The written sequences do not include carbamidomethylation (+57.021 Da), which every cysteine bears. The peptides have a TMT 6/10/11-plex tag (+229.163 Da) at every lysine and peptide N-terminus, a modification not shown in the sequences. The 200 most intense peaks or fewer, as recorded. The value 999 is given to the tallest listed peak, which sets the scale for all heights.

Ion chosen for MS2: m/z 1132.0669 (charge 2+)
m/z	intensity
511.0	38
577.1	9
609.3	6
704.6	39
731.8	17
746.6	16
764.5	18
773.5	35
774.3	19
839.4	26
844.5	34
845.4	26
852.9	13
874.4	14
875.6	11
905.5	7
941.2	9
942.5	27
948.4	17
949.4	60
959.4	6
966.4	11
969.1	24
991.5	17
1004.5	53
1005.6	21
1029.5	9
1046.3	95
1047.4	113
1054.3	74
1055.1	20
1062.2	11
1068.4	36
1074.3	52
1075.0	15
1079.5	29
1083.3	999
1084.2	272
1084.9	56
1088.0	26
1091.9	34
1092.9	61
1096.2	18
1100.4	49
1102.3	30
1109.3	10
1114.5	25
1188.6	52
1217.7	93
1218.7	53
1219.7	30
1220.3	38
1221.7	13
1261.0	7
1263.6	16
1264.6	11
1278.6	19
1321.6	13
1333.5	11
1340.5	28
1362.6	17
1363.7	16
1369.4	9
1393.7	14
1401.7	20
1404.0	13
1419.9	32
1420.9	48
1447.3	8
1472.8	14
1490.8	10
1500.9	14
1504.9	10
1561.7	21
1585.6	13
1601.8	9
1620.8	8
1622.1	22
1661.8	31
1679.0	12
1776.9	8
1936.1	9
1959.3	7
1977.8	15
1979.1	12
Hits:
  GKEESLDS[Phospho]DLYAELR (0.65)
  GKEESLDSDLY[Phospho]AELR (0.25)
Source protein: Platelet basic protein (PPBP, P02775) | Location: 48-62 | Protein's organism: Homo sapiens
What each peak is (top candidate):
1046.3	y8
773.5	b3
1217.7	b7
948.4	y8-98
1263.6	y11-98
1401.7	b9-98
839.4	b11-98^2+
1083.3	parent-98^2+
774.3	b3 M+1
1218.7	b7 M+1
1264.6	y11-98 M+1

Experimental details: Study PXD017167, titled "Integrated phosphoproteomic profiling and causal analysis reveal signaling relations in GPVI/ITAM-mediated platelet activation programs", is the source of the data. The sample under study is from Homo sapiens. The study maps phosphorylation signaling events during GPVI/ITAM-mediated stimulation of human platelets using a TMT-based phosphoproteomics workflow with causal inference analysis. Washed platelets from healthy donors were stimulated with the GPVI agonist CRP-XL under two conditions (with or without secondary-mediator inhibitors, both with Integrilin), and the multiplexed samples were enriched for phosphotyrosine peptides and then for phosphopeptides with TiO2. Conditions of this sample: material: washed platelets; clinical group: healthy; extract: phosphotyrosine immunoaffinity enriched peptides. For digestion, trypsin was used. Dissociation method: CID. The fragment scans are low resolution (about ±0.5 m/z).